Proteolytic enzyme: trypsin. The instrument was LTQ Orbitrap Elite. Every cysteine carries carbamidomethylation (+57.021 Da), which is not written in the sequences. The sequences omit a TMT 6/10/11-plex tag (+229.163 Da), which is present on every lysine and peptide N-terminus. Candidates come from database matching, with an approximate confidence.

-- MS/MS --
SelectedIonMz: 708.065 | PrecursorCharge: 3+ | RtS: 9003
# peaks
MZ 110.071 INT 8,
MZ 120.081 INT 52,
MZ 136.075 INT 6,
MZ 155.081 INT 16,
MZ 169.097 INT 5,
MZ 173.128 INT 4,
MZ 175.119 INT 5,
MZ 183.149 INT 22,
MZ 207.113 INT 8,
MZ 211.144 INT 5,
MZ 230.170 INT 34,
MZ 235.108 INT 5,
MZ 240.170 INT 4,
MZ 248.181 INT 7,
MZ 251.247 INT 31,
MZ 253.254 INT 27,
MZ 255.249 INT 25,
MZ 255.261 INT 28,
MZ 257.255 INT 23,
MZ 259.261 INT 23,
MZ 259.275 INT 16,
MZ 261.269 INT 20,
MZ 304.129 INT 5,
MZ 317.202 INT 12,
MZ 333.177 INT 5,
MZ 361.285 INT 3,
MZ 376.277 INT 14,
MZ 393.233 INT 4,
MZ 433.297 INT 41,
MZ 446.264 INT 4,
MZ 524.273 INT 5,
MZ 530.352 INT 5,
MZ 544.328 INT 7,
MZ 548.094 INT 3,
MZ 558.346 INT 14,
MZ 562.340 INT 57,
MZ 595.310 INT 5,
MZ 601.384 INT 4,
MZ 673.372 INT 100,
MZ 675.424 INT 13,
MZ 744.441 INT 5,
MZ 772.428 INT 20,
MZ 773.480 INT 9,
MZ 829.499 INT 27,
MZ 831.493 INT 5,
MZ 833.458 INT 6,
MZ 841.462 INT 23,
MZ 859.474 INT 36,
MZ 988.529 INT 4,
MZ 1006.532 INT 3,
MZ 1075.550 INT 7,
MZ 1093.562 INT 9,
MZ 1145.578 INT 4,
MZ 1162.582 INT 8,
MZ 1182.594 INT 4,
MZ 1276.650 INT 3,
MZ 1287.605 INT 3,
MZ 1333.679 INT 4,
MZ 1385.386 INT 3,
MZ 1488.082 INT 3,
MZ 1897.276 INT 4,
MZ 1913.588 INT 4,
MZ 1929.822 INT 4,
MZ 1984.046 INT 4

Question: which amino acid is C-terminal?
Lysine (K)

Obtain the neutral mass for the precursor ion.
2121.173 Da, i.e. (m/z − 1.00728) × 3.

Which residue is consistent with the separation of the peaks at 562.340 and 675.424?
The spacing of 113.084 matches leucine or isoleucine (L/I), whose residue mass is 113.084.

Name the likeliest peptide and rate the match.
SQLDVSFSSLGPIEGK
Conf.: 0.99
Alternatives: none close

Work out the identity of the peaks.
immonium F = 120.081, int. GP = 155.081, int. PI-CO = 183.149, int. SF-CO = 207.113, int. PI = 211.144, cleaved tag = 230.170, int. SF = 235.108, b1 = 317.202, y1 = 376.277, y2 = 433.297, a3 = 530.352, y3-H2O = 544.328, b3 = 558.346, y3 = 562.340, b4 = 673.372, y4 = 675.424, y6 = 829.499, b6-H2O = 841.462, b6 = 859.474, b7-H2O = 988.529, b7 = 1006.532, b11-NH3 = 1333.679

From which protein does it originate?
Vitellinogen open beta-sheet domain-containing protein (MGAL_10B011716, A0A8B6HL13), residues 1739 to 1754 (other genes whose proteins hold it: 1).

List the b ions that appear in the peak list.
b1, b3, b4, b6 and b7.

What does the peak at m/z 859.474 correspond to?
The peak at m/z 859.474 is the ion b6, which here means the first 6 residues (SQLDVS), charge 1+.

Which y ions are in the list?
y1, y2, y3, y4 and y6.